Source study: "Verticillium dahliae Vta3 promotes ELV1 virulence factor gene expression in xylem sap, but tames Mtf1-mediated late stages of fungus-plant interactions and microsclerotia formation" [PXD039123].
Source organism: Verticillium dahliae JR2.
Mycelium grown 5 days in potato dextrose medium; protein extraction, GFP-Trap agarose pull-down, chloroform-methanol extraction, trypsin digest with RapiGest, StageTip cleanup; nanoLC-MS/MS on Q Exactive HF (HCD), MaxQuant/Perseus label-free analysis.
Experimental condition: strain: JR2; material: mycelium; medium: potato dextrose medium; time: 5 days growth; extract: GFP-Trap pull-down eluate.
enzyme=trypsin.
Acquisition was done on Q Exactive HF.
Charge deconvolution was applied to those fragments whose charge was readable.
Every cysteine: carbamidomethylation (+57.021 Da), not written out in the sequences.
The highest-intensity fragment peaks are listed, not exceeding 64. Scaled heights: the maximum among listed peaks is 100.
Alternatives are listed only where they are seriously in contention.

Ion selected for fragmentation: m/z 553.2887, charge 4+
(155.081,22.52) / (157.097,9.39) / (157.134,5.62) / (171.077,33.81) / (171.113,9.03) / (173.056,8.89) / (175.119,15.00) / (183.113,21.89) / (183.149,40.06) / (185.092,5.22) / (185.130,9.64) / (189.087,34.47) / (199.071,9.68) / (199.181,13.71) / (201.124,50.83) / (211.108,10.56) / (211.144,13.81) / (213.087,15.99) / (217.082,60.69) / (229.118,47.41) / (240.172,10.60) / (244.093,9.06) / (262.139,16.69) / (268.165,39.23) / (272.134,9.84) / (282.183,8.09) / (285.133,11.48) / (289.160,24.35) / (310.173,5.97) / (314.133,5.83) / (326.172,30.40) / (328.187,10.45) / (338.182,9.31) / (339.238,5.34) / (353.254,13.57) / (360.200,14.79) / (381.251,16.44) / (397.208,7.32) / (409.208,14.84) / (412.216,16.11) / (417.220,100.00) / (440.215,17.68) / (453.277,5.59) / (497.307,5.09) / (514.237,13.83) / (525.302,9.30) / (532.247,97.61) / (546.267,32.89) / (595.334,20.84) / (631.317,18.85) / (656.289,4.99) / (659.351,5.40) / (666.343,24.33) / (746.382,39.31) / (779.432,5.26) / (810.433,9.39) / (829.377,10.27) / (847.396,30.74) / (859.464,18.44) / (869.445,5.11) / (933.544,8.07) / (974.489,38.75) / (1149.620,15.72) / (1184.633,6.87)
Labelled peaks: 262.139 is y2 +DK; 409.208 is y3 +F; 546.267 is y4 +H; 659.351 is y5 +I; 746.382 is y6 +S; 859.464 is y7 +I; 974.489 is y8 +D; 1184.633 is y10 +PL; 217.082 is b2 +TD; 810.433 is b8; 199.071 is b2-H2O; 397.208 is b8-NH3^2; 189.087 is a2; 314.133 is internal PDT; 326.172 is internal PLD; 338.182 is internal SIH; 339.238 is internal PLK; 412.216 is internal KAPD
Peptide call: TDSPLKAPDTPLDISIHFDK - 0.99
PTMs: none
Elemental formula: C99H156N24O33
Theoretical neutral mass: 2209.1267 Da
Error: -0.4 ppm
Matched intensity: 29%
Cleavages seen: 10 of 19
Protein match: Argininosuccinate synthase (BJF96_g8571, A0A2J8D106)
Protein positions: 211-230
Precursor neutral mass: 2209.126 Da